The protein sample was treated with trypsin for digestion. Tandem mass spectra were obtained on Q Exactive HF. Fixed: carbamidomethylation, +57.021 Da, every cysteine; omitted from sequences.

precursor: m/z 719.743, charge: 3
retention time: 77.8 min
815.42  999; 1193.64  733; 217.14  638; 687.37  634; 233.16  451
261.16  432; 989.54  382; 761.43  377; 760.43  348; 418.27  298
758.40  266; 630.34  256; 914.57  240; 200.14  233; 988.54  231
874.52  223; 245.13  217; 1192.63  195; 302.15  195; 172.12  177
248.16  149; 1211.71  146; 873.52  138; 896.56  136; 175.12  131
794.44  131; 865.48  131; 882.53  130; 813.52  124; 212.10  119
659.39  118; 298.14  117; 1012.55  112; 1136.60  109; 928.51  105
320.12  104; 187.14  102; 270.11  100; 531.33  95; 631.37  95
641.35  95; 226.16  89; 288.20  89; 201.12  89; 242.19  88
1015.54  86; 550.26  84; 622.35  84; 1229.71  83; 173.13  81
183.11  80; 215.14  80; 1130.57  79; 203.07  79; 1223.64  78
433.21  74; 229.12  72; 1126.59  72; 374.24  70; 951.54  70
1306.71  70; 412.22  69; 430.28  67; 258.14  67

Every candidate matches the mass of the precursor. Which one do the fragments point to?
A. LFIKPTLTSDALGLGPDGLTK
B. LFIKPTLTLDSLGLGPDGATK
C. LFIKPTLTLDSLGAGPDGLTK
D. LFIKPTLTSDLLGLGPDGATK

Answer C: LFIKPTLTLDSLGAGPDGLTK. Number of matched b and y ions: 8 for A, 11 for B, 14 for C and 9 for D.

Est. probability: 0.99
Fragment ions: 248.16 (y2), 418.27 (y4), 630.34 (y6), 687.37 (y7), 758.40 (y8), 815.42 (y9), 928.51 (y10), 1015.54 (y11), 1130.57 (y12), 261.16 (b2), 374.24 (b3), 813.52 (b7), 914.57 (b8), 1229.71 (b11), 201.12 (y4-NH3²⁺), 258.14 (y5-H2O²⁺), 896.56 (b8-H2O), 1211.71 (b11-H2O), 233.16 (a2), 270.11 (GPD internal), 641.35 (PTLTLD internal)